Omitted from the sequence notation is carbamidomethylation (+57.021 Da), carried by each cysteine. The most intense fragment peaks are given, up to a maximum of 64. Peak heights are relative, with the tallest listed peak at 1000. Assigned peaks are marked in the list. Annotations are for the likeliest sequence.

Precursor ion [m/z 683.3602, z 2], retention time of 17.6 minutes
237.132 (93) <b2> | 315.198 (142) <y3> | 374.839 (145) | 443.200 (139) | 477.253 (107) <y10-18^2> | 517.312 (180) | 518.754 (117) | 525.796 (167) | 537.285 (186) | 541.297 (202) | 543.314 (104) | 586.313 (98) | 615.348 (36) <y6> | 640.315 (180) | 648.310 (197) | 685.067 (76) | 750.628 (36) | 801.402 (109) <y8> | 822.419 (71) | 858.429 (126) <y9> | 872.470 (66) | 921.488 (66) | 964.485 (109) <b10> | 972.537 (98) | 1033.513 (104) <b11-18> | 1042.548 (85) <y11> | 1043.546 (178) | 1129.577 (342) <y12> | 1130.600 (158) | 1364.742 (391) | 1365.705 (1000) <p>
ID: HVSAIGADVNSPAK
Probability: 99%
Mods: none
Theoretical neutral mass: 1364.7048 Da
Mass error: +0.7 ppm
Intensity explained: 44%
Cleavages seen: 7 of 13
Organism: Caulobacter vibrioides
Cleavage: one end was not made by the enzyme

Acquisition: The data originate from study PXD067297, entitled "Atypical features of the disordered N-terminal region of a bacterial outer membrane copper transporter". The sample under study is from Caulobacter vibrioides NA1000. Conditions of this sample: strain: NA1000; medium: PYE. The proteins were cleaved with trypsin. MS instrument: timsTOF Pro.